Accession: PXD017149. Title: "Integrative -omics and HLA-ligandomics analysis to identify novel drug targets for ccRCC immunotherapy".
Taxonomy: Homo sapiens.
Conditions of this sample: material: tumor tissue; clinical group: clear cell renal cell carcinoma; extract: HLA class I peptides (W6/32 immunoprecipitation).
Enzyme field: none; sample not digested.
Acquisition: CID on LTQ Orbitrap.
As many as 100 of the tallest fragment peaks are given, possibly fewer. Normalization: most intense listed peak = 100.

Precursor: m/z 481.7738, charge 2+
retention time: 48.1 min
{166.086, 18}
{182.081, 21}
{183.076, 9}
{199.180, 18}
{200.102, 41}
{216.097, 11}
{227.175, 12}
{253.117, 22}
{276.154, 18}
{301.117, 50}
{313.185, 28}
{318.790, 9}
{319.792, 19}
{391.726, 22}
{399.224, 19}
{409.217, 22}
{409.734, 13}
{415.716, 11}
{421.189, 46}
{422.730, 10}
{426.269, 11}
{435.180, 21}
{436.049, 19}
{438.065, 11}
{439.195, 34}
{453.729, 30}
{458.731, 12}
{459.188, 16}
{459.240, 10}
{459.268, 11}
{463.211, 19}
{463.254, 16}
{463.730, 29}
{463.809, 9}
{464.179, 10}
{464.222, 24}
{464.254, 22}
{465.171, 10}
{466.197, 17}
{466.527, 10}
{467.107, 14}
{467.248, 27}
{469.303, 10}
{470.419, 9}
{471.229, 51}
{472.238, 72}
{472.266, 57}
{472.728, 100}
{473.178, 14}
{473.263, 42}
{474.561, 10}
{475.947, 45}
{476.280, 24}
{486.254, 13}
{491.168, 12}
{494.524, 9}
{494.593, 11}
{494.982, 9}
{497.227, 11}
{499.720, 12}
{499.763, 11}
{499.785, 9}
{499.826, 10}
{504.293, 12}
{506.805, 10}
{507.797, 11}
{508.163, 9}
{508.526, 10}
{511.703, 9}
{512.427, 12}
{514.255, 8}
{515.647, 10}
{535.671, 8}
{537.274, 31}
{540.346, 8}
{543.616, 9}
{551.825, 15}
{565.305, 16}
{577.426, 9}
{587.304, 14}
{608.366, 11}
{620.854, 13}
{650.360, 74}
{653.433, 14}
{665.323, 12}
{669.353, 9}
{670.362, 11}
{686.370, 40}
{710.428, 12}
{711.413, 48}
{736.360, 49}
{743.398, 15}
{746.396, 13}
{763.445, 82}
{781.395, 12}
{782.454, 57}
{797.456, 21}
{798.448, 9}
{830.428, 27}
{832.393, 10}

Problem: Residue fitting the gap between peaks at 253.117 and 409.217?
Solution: That is a gap of 156.100, so it matches arginine (R) (residue mass 156.101).

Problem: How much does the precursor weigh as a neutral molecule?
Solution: Result 961.533 Da; calc: (m/z − 1.00728) × 2.

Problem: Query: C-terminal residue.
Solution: Phenylalanine, written F.

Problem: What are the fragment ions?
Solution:
166.086 → y1
183.076 → b2-NH3
200.102 → b2
253.117 → y2
313.185 → b3
409.217 → y3
426.269 → b4
473.263 → precursor-NH3++
537.274 → y4
650.360 → y5
710.428 → b6
763.445 → y6
797.456 → b7

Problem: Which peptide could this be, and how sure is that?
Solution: AQIIQRSF, 99%

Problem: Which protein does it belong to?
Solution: RNA-binding protein 7 (RBM7, Q9Y580), residues 128 to 135.

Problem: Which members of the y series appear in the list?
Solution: y1, y2, y3, y4, y5 and y6.